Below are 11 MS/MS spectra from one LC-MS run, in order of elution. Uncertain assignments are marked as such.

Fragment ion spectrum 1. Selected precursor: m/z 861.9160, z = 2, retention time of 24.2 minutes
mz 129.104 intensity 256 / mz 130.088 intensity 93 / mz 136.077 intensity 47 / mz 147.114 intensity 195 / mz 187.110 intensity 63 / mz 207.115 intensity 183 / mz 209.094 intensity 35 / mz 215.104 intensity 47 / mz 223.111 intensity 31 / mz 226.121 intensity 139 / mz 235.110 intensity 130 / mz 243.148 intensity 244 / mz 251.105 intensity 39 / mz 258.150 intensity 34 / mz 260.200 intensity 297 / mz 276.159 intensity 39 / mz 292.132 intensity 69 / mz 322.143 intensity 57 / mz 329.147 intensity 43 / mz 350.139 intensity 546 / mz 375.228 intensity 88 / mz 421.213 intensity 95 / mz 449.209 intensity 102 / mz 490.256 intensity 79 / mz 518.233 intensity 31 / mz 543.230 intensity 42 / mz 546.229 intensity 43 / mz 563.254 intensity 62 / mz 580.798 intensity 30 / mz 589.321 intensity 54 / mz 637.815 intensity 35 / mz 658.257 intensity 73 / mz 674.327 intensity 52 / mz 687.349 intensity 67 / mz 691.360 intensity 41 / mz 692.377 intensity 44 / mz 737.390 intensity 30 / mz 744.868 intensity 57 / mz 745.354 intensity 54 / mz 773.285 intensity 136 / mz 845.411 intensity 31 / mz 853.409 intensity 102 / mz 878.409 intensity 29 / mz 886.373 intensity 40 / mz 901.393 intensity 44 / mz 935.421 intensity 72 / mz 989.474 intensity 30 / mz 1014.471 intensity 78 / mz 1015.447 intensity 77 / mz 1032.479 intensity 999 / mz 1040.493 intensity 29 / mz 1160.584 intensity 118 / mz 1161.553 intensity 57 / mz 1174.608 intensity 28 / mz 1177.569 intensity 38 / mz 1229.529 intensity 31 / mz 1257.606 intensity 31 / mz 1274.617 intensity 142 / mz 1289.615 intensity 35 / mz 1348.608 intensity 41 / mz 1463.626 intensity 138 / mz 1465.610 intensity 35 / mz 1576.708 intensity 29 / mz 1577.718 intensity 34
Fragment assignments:
y1: 147.114
y2: 260.200
y3: 375.228
y4: 490.256
y5: 589.321
y7: 878.409
y8: 935.421
y9: 1032.479
y10: 1160.584
y10(2+): 580.798
y11: 1274.617
y11(2+): 637.815
y12(2+): 687.349
y13(2+): 744.868
b2: 235.110
b3: 350.139
b4: 449.209
b5: 563.254
b12: 1348.608
b13: 1463.626
b14: 1576.708
y1-18: 129.104
y1-17: 130.088
y9-18: 1014.471
y9-17: 1015.447
y11-17: 1257.606
b5-17: 546.229
b6-17: 674.327
a2: 207.115
a3: 322.143
a4: 421.213
prec-17(2+): 853.409
int. DV-28: 187.110
int. DV: 215.104
int. NK: 243.148
int. DVN: 329.147
int. PGC[+57.0215]EV: 543.230
int. PGC[+57.0215]EVD: 658.257
b14 iso1: 1577.718
Best match: SFDVNKPGC[+57.0215]EVDDLK
Estimated probability: 99%
Modifications: carbamidomethylation on C9
Intensity explained: 81%
Bond coverage: 12 of 14

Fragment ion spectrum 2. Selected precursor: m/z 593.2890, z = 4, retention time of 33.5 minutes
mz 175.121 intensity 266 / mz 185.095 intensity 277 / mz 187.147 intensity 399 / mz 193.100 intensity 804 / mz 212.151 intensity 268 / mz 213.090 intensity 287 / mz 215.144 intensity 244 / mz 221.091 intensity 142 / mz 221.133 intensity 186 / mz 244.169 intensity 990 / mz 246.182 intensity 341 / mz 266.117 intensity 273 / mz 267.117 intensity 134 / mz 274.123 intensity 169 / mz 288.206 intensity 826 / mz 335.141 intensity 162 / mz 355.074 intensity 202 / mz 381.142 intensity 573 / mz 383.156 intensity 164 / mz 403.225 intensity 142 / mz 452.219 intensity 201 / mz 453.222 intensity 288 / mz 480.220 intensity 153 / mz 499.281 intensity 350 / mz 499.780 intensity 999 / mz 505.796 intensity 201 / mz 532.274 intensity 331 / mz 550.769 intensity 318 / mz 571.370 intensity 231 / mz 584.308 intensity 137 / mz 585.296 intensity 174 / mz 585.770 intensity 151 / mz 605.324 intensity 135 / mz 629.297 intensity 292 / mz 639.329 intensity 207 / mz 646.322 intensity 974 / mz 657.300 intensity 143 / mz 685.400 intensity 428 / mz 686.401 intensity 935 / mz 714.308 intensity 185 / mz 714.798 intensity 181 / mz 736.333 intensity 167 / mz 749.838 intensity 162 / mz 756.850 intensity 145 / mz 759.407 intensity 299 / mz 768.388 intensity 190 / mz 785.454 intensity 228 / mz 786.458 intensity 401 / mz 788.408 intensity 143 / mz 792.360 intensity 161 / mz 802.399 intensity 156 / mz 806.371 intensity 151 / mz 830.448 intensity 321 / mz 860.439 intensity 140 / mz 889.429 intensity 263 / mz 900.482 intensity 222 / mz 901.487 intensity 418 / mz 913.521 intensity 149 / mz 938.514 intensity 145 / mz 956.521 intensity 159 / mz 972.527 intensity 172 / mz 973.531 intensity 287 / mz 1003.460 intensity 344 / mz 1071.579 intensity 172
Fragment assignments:
y1: 175.121
y2: 288.206
y3: 403.225
y4: 532.274
y5: 646.322
y6: 759.407
y7: 830.448
b2: 221.091
b12(2+): 714.308
b14(2+): 806.371
y5-17: 629.297
b6-17(2+): 335.141
a2: 193.100
Best match: GYEQHAYDGKDYIALNEDLR
Estimated probability: 90%
Modifications: none
Intensity explained: 26%
Bond coverage: 9 of 19
Protein: Putative HLA class I histocompatibility antigen, alpha chain H (HLA-H, P01893)

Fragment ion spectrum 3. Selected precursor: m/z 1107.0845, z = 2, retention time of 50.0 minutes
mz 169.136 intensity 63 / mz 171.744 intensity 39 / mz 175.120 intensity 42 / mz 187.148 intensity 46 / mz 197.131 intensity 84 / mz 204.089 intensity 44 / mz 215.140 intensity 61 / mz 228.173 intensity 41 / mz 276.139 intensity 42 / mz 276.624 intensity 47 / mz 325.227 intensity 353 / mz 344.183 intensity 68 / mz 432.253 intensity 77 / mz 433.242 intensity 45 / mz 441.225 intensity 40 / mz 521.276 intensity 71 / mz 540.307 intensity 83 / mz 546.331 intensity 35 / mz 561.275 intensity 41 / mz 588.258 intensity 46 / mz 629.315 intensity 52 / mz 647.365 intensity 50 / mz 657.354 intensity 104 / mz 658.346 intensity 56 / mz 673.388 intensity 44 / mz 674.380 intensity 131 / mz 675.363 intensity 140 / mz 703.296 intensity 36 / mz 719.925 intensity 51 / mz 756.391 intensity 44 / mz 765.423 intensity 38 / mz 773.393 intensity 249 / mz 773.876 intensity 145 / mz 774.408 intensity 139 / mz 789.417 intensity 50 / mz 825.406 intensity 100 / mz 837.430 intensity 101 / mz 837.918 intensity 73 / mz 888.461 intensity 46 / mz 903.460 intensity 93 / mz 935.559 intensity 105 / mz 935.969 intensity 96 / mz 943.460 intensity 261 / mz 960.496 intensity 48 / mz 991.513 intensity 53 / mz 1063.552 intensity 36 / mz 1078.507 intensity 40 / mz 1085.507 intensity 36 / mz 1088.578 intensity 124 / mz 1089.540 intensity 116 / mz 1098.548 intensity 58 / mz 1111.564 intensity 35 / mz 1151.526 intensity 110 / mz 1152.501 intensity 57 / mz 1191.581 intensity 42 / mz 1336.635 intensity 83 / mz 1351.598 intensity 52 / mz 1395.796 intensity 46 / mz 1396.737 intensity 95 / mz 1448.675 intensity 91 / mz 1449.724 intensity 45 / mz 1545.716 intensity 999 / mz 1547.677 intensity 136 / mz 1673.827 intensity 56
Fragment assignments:
y1: 175.120
y7: 825.406
y10: 1151.526
y13: 1448.675
y14: 1545.716
y15: 1673.827
y15(2+): 837.430
b2: 215.140
b3: 344.183
b5: 540.307
b17(2+): 935.969
b2-18: 197.131
a2: 187.148
prec-17(2+): 1098.548
int. PVK: 325.227
Best match: TLEPVKPPTVPNDYMTSPAR
Estimated probability: 90%
Modifications: none
Intensity explained: 40%
Bond coverage: 9 of 19
Protein: Abl interactor 1 (ABI1, Q8IZP0)

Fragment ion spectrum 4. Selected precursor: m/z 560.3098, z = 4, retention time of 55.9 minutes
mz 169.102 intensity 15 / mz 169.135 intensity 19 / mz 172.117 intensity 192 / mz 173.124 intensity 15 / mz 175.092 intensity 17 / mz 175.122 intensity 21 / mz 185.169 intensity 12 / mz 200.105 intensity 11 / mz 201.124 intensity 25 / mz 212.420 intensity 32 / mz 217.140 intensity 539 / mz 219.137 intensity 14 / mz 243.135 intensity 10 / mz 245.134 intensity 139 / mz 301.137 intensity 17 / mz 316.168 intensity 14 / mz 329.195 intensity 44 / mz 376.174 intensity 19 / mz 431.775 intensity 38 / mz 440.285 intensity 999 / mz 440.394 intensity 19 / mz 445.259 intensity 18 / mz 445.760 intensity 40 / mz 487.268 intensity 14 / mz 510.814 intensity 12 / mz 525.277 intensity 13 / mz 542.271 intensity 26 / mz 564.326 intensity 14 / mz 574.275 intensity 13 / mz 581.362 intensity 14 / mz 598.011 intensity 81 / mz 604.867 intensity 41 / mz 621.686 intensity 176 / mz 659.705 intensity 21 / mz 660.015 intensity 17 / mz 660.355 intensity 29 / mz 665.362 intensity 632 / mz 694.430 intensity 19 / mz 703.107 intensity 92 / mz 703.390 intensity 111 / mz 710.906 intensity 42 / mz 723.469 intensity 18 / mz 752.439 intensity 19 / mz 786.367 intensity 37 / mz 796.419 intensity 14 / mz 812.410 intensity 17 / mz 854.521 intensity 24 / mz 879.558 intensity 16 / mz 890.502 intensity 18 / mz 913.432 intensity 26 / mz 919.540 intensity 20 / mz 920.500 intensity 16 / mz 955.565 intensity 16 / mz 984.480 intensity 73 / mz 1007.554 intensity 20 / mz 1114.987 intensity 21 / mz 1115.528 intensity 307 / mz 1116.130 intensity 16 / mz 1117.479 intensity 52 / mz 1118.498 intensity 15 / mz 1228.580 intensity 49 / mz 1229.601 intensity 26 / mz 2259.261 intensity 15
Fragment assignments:
y1: 175.122
y3: 329.195
y8: 879.558
y8(2+): 440.285
y11(2+): 604.867
y13(2+): 710.906
y15(3+): 564.326
y16(3+): 598.011
y17(3+): 621.686
y18(3+): 665.362
b2: 245.134
b3: 376.174
y5-17: 581.362
y6-17: 694.430
y8-17(2+): 431.775
b15-17(2+): 812.410
a2: 217.140
Best match: MIMATNRPDTLDPALLRPGR
Estimated probability: 90%
Modifications: none
Intensity explained: 64%
Bond coverage: 9 of 19
Protein: 26S proteasome regulatory subunit 10B (PSMC6, P62333)

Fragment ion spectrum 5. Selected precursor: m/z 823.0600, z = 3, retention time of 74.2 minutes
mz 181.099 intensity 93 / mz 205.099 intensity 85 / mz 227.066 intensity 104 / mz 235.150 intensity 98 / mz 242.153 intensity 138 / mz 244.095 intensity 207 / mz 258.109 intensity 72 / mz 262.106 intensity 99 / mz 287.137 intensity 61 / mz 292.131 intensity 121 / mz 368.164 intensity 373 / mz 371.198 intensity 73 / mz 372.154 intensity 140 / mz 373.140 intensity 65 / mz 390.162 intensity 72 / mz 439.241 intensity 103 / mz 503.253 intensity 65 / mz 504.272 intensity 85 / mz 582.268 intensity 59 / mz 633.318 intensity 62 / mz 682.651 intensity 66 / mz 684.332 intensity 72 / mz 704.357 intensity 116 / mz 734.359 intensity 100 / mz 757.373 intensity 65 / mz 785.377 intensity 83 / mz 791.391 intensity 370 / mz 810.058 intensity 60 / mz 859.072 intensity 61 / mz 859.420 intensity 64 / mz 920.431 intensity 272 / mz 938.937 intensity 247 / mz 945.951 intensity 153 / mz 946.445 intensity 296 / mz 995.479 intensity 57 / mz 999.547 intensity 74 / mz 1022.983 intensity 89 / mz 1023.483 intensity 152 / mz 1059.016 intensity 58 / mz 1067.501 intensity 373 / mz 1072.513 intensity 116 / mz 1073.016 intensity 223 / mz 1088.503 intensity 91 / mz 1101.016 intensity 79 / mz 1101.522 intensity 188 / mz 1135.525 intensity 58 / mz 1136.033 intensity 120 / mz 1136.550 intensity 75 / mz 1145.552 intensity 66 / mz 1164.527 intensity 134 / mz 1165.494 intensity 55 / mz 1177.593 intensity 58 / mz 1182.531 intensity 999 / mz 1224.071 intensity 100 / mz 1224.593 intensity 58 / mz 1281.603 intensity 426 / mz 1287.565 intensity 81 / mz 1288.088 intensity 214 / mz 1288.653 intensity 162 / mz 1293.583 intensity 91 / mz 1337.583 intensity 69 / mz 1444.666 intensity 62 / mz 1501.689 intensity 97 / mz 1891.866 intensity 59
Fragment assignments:
y10: 1164.527
y16(2+): 938.937
y17(2+): 995.479
y19(2+): 1088.503
b2: 292.131
Best match: YQADIPEMLLEGESDEREQSK
Estimated probability: 60%

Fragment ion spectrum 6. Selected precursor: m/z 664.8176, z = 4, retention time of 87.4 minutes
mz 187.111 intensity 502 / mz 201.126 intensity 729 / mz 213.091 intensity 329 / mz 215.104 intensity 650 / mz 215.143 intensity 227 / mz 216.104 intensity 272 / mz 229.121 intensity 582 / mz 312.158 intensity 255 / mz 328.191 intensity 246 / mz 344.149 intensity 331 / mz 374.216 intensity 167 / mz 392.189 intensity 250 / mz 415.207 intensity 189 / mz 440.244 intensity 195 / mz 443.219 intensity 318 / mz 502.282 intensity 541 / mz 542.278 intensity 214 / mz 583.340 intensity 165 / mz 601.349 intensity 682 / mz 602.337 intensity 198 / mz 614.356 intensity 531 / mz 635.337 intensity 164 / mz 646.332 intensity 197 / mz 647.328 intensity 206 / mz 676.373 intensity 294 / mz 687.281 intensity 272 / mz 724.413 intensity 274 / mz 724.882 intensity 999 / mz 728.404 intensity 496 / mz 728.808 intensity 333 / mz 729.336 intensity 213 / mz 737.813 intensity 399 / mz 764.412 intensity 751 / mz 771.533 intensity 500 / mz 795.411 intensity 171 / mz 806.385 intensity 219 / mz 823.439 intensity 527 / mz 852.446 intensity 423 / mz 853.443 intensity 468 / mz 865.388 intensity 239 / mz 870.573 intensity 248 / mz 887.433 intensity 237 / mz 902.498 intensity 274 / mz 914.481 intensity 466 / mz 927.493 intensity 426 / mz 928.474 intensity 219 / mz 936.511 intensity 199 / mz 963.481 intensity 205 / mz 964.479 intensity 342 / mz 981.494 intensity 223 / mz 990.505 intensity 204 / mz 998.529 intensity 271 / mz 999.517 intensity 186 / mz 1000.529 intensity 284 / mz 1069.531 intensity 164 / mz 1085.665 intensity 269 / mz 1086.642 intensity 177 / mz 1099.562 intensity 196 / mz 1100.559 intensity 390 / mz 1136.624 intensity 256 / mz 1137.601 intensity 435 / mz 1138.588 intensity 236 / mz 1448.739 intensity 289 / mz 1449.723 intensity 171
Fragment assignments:
y3: 374.216
y4: 502.282
y5: 601.349
y6: 764.412
y7: 927.493
y8: 998.529
y9: 1069.531
b11(2+): 687.281
b12(2+): 737.813
b15(2+): 865.388
y8-17: 981.494
b12-18(2+): 728.808
Best match: DHEKDQMTC[+57.0215]LDTLAAYYVQQAR
Estimated probability: 90%
Modifications: carbamidomethylation on C9
Intensity explained: 21%
Bond coverage: 9 of 21
Protein: RNA polymerase-associated protein CTR9 homolog (CTR9, Q6PD62)

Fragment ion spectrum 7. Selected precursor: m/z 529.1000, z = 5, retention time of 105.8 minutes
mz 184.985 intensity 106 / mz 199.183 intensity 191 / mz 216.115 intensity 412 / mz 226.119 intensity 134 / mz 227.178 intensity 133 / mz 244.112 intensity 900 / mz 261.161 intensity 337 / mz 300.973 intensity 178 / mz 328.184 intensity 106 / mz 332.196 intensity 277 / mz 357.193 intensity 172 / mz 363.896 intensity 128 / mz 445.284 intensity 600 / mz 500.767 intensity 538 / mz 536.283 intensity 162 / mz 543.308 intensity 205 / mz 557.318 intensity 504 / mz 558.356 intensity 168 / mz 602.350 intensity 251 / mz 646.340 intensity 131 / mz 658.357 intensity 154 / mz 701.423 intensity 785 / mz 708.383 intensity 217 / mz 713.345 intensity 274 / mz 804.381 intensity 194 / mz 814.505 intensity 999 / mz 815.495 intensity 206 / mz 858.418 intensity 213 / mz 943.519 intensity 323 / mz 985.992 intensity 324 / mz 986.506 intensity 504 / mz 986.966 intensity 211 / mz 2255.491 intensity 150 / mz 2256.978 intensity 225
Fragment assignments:
y2: 261.161
y3: 332.196
y4: 445.284
y5: 558.356
y12(2+): 708.383
b9(2+): 500.767
b10(2+): 557.318
b17(2+): 985.992
Best match: AEIIHHLADLLTDQRDEILLANK
Estimated probability: 90%
Modifications: none
Intensity explained: 28%
Bond coverage: 8 of 22
Protein: Delta-1-pyrroline-5-carboxylate synthase (ALDH18A1, P54886)

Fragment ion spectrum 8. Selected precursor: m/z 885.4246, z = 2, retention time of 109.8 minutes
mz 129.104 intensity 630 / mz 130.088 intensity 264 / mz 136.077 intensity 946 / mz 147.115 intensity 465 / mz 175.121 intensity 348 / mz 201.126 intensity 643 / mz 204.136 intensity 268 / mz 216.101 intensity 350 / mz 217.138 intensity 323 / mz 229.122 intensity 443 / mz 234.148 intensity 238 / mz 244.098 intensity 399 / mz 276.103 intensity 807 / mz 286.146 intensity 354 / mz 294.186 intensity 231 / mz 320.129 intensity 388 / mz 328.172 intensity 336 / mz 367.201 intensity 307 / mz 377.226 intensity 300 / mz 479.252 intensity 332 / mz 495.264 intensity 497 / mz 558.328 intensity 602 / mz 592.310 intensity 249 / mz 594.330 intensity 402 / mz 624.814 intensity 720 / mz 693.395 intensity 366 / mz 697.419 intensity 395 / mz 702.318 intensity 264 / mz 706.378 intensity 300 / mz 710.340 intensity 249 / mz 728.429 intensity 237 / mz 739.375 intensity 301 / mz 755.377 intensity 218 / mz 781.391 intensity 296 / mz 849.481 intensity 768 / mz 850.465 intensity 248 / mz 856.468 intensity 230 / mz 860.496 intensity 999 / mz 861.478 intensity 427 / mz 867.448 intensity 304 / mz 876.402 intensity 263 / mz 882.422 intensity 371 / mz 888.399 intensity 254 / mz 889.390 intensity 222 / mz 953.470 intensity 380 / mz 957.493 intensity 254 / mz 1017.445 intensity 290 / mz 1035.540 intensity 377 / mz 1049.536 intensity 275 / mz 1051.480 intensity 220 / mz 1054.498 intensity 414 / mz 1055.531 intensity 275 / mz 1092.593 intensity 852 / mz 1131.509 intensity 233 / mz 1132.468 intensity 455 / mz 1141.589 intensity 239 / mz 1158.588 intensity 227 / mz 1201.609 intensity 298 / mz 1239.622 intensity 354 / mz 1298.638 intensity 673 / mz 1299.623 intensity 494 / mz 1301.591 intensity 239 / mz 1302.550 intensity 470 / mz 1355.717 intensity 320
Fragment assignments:
y1: 147.115
y2: 234.148
y4: 495.264
y5: 594.330
y6: 693.395
y8: 849.481
y10: 1092.593
b2: 244.098
y1-18: 129.104
y1-17: 130.088
a2: 216.101
prec-18(2+): 876.402
Best match: NEGDDFGWGVVVNFSK
Estimated probability: 90%
Modifications: none
Intensity explained: 22%
Bond coverage: 8 of 15
Protein: Exosome RNA helicase MTR4 (MTREX, P42285)
Probably mixed in: KVDIAGIYPPVTTPFTATAEVDYGK (3+, m/z 885.15): y2 204.136, y3 367.201, y6 710.340, b8 860.496, y9 953.470, y12 1298.638

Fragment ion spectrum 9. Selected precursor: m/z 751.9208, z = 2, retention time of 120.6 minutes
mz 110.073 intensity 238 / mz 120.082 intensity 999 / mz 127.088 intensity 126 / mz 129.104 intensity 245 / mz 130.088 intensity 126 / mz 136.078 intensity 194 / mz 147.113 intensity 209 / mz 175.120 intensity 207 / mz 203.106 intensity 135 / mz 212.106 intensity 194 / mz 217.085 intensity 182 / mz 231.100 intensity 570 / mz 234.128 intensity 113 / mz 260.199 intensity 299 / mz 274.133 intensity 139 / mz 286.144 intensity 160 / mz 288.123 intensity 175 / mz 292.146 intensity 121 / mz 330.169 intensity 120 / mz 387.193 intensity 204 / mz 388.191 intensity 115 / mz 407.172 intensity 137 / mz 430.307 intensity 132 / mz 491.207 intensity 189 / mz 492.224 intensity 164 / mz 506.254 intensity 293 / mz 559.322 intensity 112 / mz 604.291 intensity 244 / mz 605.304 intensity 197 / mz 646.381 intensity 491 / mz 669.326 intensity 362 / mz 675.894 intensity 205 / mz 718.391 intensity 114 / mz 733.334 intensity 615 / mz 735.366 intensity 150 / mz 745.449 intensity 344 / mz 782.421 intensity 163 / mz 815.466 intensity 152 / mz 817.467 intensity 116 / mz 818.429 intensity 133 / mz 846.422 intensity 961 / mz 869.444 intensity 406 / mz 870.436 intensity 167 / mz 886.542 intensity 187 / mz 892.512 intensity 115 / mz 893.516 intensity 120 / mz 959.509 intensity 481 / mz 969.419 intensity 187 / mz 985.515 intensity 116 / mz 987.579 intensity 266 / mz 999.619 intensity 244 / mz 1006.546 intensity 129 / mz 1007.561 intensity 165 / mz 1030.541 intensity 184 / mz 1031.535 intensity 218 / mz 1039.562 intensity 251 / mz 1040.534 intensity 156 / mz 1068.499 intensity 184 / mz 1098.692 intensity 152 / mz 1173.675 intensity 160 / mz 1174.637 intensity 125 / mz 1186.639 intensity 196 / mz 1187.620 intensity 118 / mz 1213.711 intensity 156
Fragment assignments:
y1: 147.113
y4: 492.224
y5: 605.304
y6: 718.391
y7: 817.467
y9: 987.579
y10: 1173.675
b2: 231.100
b3: 330.169
y1-18: 129.104
y1-17: 130.088
y3-18: 387.193
a2: 203.106
Best match: TEVWGLVLLSEEK
Estimated probability: 99%
Modifications: none
Intensity explained: 18%
Bond coverage: 8 of 12
Protein: WD repeat-containing protein 3 (WDR3, Q9UNX4)

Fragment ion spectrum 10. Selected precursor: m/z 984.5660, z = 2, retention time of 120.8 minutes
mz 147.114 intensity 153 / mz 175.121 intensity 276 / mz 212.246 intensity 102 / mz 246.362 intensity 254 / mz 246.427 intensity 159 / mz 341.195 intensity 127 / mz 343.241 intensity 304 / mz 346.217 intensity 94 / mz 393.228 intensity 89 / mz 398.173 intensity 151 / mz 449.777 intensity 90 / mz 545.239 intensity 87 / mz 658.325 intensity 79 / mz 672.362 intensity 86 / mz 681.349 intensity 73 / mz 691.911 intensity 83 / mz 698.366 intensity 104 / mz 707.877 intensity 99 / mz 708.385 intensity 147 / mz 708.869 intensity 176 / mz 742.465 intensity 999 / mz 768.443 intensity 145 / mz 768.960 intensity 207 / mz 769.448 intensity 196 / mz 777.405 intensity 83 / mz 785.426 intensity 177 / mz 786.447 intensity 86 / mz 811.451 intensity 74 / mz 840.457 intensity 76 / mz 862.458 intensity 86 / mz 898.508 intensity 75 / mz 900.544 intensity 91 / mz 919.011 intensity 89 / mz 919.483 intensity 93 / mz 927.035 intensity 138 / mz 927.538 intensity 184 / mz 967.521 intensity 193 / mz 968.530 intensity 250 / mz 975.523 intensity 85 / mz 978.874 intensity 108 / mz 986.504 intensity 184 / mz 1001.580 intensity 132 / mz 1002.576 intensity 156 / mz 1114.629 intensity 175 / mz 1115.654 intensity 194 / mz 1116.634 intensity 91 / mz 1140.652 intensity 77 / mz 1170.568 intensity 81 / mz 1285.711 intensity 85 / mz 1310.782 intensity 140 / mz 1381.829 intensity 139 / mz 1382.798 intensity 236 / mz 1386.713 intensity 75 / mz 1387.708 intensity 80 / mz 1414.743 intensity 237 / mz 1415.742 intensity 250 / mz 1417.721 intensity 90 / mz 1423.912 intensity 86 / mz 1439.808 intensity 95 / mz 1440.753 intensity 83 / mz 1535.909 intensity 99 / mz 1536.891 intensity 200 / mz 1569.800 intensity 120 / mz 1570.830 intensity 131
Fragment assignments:
y1: 147.114
y3: 343.241
y11: 1310.782
y16(2+): 927.035
b4: 398.173
b5: 545.239
b6: 658.325
b10: 1170.568
y16(2+) iso1: 927.538
Best match: DPNAFLFDHLLTLKPVK
Estimated probability: 90%
Modifications: none
Intensity explained: 14%
Bond coverage: 7 of 16
Protein: Eukaryotic translation initiation factor 3 subunit M (EIF3M, Q7L2H7)

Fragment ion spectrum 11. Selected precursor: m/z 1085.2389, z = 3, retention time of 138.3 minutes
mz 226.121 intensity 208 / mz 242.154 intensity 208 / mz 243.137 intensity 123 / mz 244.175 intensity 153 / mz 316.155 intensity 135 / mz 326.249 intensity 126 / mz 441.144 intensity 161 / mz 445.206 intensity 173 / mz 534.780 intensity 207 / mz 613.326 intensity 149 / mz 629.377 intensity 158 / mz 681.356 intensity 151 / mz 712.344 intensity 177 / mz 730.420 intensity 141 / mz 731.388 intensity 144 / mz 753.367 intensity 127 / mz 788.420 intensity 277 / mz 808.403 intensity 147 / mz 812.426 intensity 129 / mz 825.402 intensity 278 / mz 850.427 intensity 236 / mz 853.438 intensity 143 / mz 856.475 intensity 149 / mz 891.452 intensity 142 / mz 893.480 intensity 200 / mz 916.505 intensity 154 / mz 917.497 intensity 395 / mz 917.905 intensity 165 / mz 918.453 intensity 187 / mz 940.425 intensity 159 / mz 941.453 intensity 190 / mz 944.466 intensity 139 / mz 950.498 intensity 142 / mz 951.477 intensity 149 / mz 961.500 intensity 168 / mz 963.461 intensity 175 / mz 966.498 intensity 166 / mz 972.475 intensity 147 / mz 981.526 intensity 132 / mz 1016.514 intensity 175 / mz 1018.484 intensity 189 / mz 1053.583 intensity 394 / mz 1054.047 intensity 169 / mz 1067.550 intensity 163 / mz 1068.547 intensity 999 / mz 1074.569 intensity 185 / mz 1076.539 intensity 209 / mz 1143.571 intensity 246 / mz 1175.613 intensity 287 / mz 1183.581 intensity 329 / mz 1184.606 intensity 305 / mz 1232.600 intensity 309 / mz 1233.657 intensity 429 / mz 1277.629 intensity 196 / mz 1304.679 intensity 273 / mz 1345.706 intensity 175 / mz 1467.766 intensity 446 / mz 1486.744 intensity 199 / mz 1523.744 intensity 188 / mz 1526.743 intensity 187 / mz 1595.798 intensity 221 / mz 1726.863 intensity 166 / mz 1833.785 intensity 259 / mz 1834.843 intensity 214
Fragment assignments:
y7: 856.475
y9: 1068.547
y9(2+): 534.780
y10: 1183.581
y13: 1526.743
y16(2+): 941.453
b3: 242.154
b11(2+): 613.326
b13: 1486.744
b7-18: 681.356
Best match: GLASLEQLYLHFNQIETLDPDSFQHLPK
Estimated probability: 90%
Modifications: none
Intensity explained: 20%
Bond coverage: 8 of 27
Protein: Peroxidasin homolog (PXDN, Q92626)

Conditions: Material from Homo sapiens was analysed. Recorded for this sample: strain: HK-2; material: cells. Enzyme used for proteolysis: trypsin. Spectra from Q Exactive, fragmentation method HCD.